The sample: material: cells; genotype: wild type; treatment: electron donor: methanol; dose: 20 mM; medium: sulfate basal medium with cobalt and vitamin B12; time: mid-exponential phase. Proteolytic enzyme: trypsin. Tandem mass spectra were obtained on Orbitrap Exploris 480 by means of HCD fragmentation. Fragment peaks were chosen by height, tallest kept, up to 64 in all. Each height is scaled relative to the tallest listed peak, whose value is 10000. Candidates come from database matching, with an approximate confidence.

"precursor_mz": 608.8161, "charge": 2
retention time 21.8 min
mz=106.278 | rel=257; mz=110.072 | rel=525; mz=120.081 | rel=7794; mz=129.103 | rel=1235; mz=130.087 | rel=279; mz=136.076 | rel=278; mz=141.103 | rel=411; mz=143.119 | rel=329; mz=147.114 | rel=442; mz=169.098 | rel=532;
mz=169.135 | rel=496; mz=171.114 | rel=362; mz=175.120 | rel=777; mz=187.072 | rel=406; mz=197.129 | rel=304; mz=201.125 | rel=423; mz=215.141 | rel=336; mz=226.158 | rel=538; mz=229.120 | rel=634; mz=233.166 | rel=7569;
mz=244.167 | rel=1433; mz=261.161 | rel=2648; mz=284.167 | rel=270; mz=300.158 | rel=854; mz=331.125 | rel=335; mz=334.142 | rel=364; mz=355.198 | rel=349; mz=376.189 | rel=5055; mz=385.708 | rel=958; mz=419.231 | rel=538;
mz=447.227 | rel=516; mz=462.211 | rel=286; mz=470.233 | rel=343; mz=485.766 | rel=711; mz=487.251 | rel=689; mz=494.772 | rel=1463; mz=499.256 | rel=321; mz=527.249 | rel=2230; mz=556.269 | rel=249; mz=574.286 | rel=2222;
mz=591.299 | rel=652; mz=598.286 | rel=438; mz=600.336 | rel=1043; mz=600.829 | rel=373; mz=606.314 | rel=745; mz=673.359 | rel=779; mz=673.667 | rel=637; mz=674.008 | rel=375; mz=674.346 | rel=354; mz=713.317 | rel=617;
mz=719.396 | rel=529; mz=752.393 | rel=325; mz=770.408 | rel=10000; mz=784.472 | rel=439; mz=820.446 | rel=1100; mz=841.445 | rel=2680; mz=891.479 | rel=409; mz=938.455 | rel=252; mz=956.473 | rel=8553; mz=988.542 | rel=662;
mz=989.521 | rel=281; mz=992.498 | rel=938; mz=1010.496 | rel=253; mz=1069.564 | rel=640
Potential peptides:
1. FLDAPVSGGEPK	confident
Monoisotopic mass: 1215.6136 Da
Error: +3.4 ppm
Backbone bonds with an ion: 9 of 11
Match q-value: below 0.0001
Peaks accounted for:
- imm(F), 120.081
- y(1)-18, 129.103
- y(1)-17, 130.087
- int(AP-28), 141.103
- y(1), 147.114
- int(AP), 169.098
- int(PV-28), 169.135
- int(DA), 187.072
- int(PV), 197.129
- y(2)-18, 226.158
- a(2), 233.166
- y(2), 244.167
- b(2), 261.161
- int(LDA), 300.158
- int(SGGE), 331.125
- y(3)-18, 355.198
- b(3), 376.189
- y(8)^2+, 385.708
- a(4), 419.231
- b(4), 447.227
- y(5), 487.251
- int(PVSGGE), 527.249
- y(6), 574.286
- y(7), 673.359
- y(8)-18, 752.393
- y(8), 770.408
- y(9), 841.445
- y(10)-18, 938.455
- y(10), 956.473
- y(11), 1069.564
Another precursor seems to contribute: IDPATLGVSESK/2 at m/z 608.83, with b(2) 229.120, y(6) 606.314, y(7) 719.396, y(8) 820.446, y(9) 891.479, y(10) 988.542